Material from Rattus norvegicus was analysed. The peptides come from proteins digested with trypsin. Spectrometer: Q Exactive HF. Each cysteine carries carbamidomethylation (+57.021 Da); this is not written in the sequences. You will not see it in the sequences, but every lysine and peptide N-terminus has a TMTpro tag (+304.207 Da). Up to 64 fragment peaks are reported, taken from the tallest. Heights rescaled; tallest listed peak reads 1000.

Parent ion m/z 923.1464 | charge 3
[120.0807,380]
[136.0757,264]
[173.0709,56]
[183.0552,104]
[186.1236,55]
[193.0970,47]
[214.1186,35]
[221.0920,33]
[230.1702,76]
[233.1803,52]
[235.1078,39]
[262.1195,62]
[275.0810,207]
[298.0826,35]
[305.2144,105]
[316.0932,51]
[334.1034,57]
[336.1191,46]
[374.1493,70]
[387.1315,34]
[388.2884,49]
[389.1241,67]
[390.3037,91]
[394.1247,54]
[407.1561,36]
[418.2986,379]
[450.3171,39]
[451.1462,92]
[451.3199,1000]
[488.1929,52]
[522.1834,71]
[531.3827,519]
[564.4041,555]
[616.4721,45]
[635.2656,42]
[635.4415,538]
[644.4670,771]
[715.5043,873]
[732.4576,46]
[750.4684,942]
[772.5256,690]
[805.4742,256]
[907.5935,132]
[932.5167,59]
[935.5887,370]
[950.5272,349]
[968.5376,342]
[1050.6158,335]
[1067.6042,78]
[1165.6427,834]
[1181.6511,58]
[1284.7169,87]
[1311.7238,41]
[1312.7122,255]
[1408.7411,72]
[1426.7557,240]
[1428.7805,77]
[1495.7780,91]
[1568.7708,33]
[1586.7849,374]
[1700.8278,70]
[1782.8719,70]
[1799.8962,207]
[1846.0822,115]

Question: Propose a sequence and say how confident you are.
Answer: LLLAGYDDFNCNVW[Dioxidation]DALK
Estimated probability: 90%

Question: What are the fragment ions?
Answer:
imm(F) 120.0807
imm(Y) 136.0757
NV-CO internal 186.1236
GY-CO internal 193.0970
NV internal 214.1186
GY internal 221.0920
FN internal 262.1195
NC internal 275.0810
whole tag 305.2144
W[Dioxidation]D internal 334.1034
GYD internal 336.1191
CNV internal 374.1493
NCN internal 389.1241
a1 390.3037
YDD internal 394.1247
AGYD internal 407.1561
b1 418.2986
GYDD internal 451.1462
y1 451.3199
NCNV internal 488.1929
b2 531.3827
y2 564.4041
a3 616.4721
y3 635.4415
b3 644.4670
b4 715.5043
y4-H2O 732.4576
y4 750.4684
b5 772.5256
a6 907.5935
b6 935.5887
y5-H2O 950.5272
y5 968.5376
b7 1050.6158
y6 1067.6042
b8 1165.6427
y7 1181.6511
a9 1284.7169
b9 1312.7122
b10-H2O 1408.7411
b10 1426.7557
b11-H2O 1568.7708
b11 1586.7849
b12 1700.8278
b13-NH3 1782.8719
b13 1799.8962